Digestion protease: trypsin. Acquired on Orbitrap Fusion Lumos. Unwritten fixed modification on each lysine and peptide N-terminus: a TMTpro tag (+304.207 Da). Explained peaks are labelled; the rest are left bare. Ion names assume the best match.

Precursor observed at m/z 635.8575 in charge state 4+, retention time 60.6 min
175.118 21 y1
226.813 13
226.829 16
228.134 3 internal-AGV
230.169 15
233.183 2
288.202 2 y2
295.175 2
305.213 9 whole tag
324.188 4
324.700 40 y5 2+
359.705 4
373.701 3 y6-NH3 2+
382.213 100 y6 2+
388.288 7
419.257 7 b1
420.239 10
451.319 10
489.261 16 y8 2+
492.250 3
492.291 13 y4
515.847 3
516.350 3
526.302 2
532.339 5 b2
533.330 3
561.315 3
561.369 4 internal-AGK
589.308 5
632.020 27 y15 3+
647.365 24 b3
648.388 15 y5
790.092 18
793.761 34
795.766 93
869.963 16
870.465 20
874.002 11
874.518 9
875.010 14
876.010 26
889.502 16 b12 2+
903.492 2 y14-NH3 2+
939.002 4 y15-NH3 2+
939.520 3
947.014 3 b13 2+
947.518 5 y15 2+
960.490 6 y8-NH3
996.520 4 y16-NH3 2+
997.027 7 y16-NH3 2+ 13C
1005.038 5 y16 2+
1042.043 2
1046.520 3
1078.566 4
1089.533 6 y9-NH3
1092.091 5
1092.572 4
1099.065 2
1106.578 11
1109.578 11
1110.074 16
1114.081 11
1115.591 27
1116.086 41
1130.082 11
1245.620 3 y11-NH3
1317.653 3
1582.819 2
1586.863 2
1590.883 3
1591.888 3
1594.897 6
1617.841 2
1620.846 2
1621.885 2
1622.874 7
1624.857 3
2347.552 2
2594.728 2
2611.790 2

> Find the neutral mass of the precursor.
M = (m/z − 1.00728) × 4 = 2539.401 Da.

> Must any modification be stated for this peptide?
No modifications to list.

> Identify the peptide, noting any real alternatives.
NLDAGKAGVEVDDRGFIR
Confidence in the match: almost certain